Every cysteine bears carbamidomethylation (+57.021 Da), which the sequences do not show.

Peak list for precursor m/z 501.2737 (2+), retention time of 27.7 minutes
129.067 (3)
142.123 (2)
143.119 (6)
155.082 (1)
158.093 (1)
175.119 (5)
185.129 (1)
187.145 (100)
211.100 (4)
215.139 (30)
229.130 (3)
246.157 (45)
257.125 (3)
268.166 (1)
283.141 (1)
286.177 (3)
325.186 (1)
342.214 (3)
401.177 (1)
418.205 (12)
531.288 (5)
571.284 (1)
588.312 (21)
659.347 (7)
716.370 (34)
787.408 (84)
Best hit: TLAGAGIGDAR
ID confidence: 0.99
Monoisotopic mass: 1000.5302 Da
Precursor mass error: +2.7 ppm
Explained intensity: 95%
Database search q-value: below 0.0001
Protein match: Enoyl-[acyl-carrier-protein] reductase [NADH] (fabI-2, Q57A95)
Residues: 195-205
Order not fixed by the main ion series: T1-L2, G8-D9
Fragment ions:
int(AG) 129.067
y1-NH3 158.093
y1 175.119
int(LA) 185.129
a2 187.145
b2 215.139
y2-NH3 229.130
y2 246.157
int(AGAG) 257.125
b3-H2O 268.166
b3 286.177
b4-H2O 325.186
y4-NH3 401.177
y4 418.205
y5 531.288
y6-NH3 571.284
y6 588.312
y7 659.347
y8 716.370
y9 787.408

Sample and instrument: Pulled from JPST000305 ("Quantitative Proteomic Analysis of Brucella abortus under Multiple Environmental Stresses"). This sample is of Brucella abortus origin. Sample details: strain: 104-M; material: cells. Protease: trypsin. Data were collected on Q Exactive.